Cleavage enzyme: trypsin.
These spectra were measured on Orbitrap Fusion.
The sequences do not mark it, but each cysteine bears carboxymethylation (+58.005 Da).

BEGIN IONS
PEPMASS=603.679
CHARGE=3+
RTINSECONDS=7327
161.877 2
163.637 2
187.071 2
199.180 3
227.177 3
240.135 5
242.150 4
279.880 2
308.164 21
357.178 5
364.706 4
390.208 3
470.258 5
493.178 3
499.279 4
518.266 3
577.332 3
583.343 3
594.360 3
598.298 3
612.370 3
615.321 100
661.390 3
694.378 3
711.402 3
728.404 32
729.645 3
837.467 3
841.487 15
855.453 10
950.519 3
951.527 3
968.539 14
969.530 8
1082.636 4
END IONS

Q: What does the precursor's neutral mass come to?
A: By the relation M = (m/z − 1.00728) × 3, M is 1808.015 Da.

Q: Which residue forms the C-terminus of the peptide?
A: Arginine, written R.

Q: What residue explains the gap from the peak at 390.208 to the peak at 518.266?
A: The two peaks differ by 128.058; this matches glutamine (Q), residue mass 128.059.

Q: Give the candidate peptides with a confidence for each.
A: GSLQILDQLLLPQQSR (prob. 99%)

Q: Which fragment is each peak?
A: {"199.180": "internal IL-CO", "227.177": "internal IL", "240.135": "b(3)-H2O", "242.150": "internal LQ", "308.164": "y(5)++", "357.178": "internal LDQ", "364.706": "y(6)++", "390.208": "y(3)", "470.258": "internal QILD", "518.266": "y(4)", "594.360": "b(6)-H2O", "598.298": "y(5)-NH3", "612.370": "b(6)", "615.321": "y(5)", "728.404": "y(6)", "841.487": "y(7)", "855.453": "b(8)", "950.519": "b(9)-H2O", "951.527": "b(9)-H2O isotope", "968.539": "b(9)", "1082.636": "y(9)"}

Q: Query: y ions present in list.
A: y3, y4, y5, y6, y7 and y9.

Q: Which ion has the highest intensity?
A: The m/z 615.321 peak is y(5), meaning the last 5 residues (PQQSR), charge 1+.

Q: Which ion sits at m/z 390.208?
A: m/z 390.208: y(3), the last 3 residues (QSR), charge 1+.